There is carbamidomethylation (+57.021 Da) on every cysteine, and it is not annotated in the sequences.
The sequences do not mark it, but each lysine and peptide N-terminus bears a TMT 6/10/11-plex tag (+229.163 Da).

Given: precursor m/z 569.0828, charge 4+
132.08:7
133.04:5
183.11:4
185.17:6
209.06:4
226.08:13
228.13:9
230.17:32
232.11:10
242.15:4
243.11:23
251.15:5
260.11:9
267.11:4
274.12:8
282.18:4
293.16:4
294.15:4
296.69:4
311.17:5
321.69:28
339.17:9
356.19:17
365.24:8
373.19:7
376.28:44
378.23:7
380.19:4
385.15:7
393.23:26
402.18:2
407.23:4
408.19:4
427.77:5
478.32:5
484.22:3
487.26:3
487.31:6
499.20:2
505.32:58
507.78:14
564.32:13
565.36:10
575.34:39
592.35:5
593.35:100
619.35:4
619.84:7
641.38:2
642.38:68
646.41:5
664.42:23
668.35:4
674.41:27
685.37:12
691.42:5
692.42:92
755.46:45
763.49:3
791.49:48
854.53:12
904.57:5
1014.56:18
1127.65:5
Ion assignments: 376.28 (y1), 505.32 (y2), 642.38 (y3), 321.69 (y3^2+), 755.46 (y4), 378.23 (y4^2+), 854.53 (y5), 427.77 (y5^2+), 1014.56 (y6), 507.78 (y6^2+), 1127.65 (y7), 564.32 (y7^2+), 685.37 (y9^2+), 393.23 (b1), 593.35 (b3), 692.42 (b4), 791.49 (b5), 904.57 (b6), 487.31 (y2-18), 619.35 (y8-18^2+), 619.84 (y8-17^2+), 575.34 (b3-18), 674.41 (b4-18), 365.24 (a1), 478.32 (a2), 565.36 (a3), 664.42 (a4), 763.49 (a5), 228.13 (int. LN), 232.11 (int. CV-28), 242.15 (int. QL), 243.11 (int. NQ), 251.15 (int. LH), 260.11 (int. CV), 267.11 (int. HE), 274.12 (int. LC), 356.19 (int. LNQ), 373.19 (int. LCV), 380.19 (int. LHE), 402.18 (int. QLC), 133.04 (Imm-C(cam)), 230.17 (tag ion)
Best candidate: YLSVVLNQLCVLHEK (0.99)
Calculated monoisotopic mass: 2272.3019 Da; Error: +0.1 ppm; Intensity explained: 89%; Bonds covered: 12 of 14; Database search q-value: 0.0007; Protein match: Albumin (ALB, P02768); Protein's organism: Homo sapiens

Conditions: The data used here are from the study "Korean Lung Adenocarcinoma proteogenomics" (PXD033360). Sample source (organism): Homo sapiens. Experimental condition: material: lung tissue; clinical group: never-smoker lung adenocarcinoma without EGFR or ALK alteration; extract: tryptic peptides, high-pH reversed-phase fraction, global proteome; fraction: 5. Enzyme: trypsin. MS/MS on Q Exactive, fragmentation by HCD.